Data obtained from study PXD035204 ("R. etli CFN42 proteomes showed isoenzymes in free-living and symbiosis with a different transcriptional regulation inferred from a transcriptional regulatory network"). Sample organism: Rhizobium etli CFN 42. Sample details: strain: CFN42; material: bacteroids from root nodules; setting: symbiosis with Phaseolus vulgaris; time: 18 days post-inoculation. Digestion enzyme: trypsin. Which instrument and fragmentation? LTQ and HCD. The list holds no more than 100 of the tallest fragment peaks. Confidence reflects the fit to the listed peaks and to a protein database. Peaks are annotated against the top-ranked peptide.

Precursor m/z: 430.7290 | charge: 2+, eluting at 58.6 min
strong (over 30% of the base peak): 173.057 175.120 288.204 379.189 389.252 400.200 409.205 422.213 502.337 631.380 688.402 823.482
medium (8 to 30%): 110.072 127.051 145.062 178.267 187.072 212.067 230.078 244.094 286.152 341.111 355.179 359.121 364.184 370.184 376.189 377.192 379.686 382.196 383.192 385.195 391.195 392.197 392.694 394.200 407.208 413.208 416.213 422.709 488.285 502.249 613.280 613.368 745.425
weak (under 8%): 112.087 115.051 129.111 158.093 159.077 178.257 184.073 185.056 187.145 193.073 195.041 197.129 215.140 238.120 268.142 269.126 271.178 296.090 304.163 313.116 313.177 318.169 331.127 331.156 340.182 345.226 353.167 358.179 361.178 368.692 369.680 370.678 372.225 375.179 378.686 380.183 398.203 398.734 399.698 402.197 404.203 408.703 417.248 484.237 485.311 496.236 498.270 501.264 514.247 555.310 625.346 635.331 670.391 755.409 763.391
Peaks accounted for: y4 = 502.337; y3 = 389.252; y1 = 175.120; y6 = 688.402; precursor-NH3^2 = 422.213; b2 = 173.057; y2 = 288.204; y5 = 631.380; b3 = 230.078; a2 = 145.062; internal GE = 187.072; b4 = 359.121; y5-H2O = 613.368; b3-H2O = 212.067; b4-H2O = 341.111; y7 = 745.425; internal GGE = 244.094; y2-NH3 = 271.178; y1-NH3 = 158.093; internal IT = 215.140; internal IT-H2O = 197.129; internal GE-CO = 159.077; internal IT-CO = 187.145; a4 = 331.127; internal GG = 115.051; y3-NH3 = 372.225; immonium R-NH3 = 112.087; y6-H2O = 670.391; y4-NH3 = 485.311
Sequence: DGGEITLR, confident, 99%
Elemental formula: C35H61N11O14
Mass error: +4.1 ppm
Matched intensity: 46%
Source protein: histidine kinase (RHE_CH00432, Q2KD32)
Position in protein: 279-286